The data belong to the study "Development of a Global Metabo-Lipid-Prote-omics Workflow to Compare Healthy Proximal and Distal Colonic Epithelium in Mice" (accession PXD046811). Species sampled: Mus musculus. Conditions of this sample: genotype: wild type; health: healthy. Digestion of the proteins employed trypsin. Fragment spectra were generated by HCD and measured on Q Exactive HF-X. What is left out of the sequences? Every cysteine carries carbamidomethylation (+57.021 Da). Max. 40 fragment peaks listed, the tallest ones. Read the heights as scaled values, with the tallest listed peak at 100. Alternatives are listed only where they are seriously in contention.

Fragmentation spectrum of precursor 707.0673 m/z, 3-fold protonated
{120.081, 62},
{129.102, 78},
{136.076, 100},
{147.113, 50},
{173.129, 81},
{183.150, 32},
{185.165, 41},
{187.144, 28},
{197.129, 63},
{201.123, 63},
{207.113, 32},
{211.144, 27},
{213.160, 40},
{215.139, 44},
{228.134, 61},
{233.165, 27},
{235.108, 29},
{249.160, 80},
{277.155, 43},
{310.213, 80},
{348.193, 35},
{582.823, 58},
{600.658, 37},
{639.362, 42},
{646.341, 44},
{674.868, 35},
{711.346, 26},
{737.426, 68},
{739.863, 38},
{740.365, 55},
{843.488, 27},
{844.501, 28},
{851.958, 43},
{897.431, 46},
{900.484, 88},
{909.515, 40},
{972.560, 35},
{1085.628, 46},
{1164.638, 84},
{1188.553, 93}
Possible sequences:
1) TVFAGAVPVLPASPPPKDSLR - 0.90
Matched intensity: 33%
Protein: Epidermal growth factor receptor substrate 15-like 1 (Eps15l1, Q60902)
Residues: 217-237
Taxon: Mus musculus
Neutral mass: 2118.180 Da
Stretches of unproven order: T1-V2, A4-V7, P8-V9, P11-S13, P14-R21
Annotated peaks:
1164.638  y(11)
173.129  a(2)
310.213  internal-PVL
737.426  y(14)^2
201.123  b(2)
120.081  imm F
228.134  internal-GAV
582.823  y(11)^2
639.362  y(12)^2
909.515  y(8)
348.193  b(3)